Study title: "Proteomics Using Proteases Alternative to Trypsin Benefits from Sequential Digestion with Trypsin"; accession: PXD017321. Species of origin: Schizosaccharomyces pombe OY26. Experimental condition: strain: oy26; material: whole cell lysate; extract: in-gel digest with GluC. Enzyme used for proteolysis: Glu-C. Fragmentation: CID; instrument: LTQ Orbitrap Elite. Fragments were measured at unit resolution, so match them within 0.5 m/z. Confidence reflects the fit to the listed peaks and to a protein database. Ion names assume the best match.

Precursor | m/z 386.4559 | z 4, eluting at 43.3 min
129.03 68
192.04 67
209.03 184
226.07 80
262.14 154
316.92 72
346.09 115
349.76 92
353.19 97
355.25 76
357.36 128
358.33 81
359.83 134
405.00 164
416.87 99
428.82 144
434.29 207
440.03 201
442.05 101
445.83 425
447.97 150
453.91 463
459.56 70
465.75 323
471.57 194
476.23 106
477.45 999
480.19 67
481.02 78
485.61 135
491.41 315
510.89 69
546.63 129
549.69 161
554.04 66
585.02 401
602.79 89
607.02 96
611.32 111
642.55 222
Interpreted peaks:
b2: 209.03
b5^2: 262.14
b11^3: 428.82
b4-H2O: 434.29
y11^3: 445.83
b12^3: 471.57
b8^2: 477.45
y12^3: 491.41
y8^2: 510.89
y9^2: 546.63
b10^2: 585.02
b11^2: 642.55
Top candidate: AHDKAQRFVDDKL
Estimated confidence: high
Chemical formula: C67H107N21O21 | Error: -0.4 ppm | Intensity explained: 50% | Bonds covered: 8 of 12 | Source protein: Heat shock protein hsp9 (hsp9, P50519) | Protein positions: 56-68 | Species: Schizosaccharomyces pombe | Precursor neutral mass: 1541.794 Da